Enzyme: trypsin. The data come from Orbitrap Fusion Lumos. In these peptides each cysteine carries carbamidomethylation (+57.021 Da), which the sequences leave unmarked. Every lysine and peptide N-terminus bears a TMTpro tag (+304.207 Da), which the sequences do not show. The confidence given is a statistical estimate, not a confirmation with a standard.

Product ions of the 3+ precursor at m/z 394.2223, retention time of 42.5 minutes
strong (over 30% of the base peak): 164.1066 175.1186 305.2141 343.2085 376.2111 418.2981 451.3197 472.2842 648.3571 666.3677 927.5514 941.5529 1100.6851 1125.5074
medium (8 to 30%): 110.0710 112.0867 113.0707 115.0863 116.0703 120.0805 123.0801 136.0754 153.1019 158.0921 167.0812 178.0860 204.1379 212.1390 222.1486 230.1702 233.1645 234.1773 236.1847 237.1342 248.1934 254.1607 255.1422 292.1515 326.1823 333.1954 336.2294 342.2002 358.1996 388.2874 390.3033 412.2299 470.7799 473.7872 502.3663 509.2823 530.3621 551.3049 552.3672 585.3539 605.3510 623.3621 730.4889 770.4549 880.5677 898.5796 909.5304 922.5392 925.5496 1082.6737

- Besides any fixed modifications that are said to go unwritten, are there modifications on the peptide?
  Yes. Modification list: phosphorylation on S4.

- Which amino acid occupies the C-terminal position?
  R, arginine.

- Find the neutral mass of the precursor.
  1179.645 Da, from (m/z − 1.00728) × 3.

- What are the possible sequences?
  * LPRS[Phospho]PAR - 90%

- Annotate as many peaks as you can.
  175.1186 (y1), 343.2085 (y3), 418.2981 (b1), 336.2294 (b3++), 158.0921 (y1-NH3), 326.1823 (y3-NH3), 412.2299 (y4-H3PO4), 333.1954 (y6-H3PO4++), 390.3033 (a1), 112.0867 (immonium R-NH3), 305.2141 (cleaved tag)

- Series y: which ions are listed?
  y1 and y3.

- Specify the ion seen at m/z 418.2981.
  The annotation at m/z 418.2981 is b1, which stands for the first residue (L), charge 1+.

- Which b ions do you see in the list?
  b1 and b3.